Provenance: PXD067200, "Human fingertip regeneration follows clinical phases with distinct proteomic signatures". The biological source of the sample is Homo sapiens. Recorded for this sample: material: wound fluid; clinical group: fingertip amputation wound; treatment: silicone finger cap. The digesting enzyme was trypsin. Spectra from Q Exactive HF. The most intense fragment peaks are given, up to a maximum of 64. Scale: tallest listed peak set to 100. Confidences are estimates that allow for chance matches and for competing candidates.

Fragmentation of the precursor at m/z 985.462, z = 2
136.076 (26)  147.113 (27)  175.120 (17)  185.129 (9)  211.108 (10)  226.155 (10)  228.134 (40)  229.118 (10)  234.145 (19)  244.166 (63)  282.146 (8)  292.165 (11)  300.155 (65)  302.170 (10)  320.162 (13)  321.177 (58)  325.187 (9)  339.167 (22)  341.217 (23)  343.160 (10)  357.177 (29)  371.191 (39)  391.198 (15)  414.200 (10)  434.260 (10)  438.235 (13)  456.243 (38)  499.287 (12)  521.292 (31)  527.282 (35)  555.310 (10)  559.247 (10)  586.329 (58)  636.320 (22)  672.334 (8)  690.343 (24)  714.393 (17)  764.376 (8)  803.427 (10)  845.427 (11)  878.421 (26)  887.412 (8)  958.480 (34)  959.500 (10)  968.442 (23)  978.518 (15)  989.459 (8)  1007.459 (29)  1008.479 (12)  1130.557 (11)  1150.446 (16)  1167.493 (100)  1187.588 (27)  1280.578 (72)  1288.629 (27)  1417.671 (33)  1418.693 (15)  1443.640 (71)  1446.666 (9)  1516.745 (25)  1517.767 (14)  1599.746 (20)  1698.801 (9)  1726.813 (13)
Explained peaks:
136.076 → imm Y
147.113 → y1
185.129 → internal LA
228.134 → internal AK[+27.9949]
229.118 → internal DL
234.145 → y2
282.146 → b3-H2O
292.165 → internal K[+27.9949]Y-CO
300.155 → b3
320.162 → internal K[+27.9949]Y
321.177 → y3
341.217 → internal LAK[+27.9949]
371.191 → b4
391.198 → internal AK[+27.9949]Y
434.260 → y4
456.243 → internal DLAK[+27.9949]
499.287 → a5
521.292 → y5
527.282 → b5
636.320 → y6
672.334 → b6-H2O
690.343 → b6
764.376 → y7
803.427 → b7
878.421 → y8
989.459 → y9-H2O
1007.459 → y9
1167.493 → y10
1280.578 → y11
1443.640 → y12
Best candidate: ADLAK[+27.9949]YIC[+57.0215]ENQDSISSK (probable)
Elemental formula: C82H132N22O32S; Calculated mass: 1968.9099 Da; Cleavages seen: 14 of 16; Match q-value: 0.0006; Source protein: Albumin (ALB, P02768); Protein positions: 282-298; Measured neutral mass: 1968.909 Da